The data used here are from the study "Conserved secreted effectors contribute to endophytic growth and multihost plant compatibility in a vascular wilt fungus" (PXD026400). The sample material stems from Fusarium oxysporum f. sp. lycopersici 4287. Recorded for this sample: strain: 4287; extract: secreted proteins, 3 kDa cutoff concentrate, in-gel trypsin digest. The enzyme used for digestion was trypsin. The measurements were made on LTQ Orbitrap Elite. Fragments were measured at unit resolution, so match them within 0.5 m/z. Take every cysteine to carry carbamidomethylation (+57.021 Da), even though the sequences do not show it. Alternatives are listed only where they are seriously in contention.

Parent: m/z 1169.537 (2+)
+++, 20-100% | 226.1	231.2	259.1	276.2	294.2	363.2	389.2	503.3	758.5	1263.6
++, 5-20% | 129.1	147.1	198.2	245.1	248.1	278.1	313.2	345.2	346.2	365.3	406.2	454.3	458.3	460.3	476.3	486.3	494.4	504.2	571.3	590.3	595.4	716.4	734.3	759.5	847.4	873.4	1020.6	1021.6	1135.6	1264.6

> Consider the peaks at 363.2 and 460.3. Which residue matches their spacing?
Delta = 97.1; match: proline (P) (residue mass 97.1).

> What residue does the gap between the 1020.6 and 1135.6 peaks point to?
A gap of 115.0 fits aspartate (D), residue mass 115.0.

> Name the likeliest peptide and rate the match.
QFSPQYNPLGADFDYTEAFK (prob. 0.99)

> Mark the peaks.
276.2 b(2); 758.5 y(6); 363.2 b(3); 294.2 y(2); 1263.6 y(11); 259.1 b(2)-NH3; 365.3 y(3); 1264.6 y(11) isotope; 595.4 y(5); 571.3 b(5)-NH3; 248.1 a(2); 345.2 b(3)-H2O; 476.3 y(4)-H2O; 1020.6 y(8); 734.3 b(6)-NH3; 494.4 y(4); 759.5 y(6) isotope; 1135.6 y(9); 847.4 b(7)-H2O; 129.1 y(1)-H2O; 460.3 b(4); 147.1 y(1); 873.4 y(7); 1021.6 y(8) isotope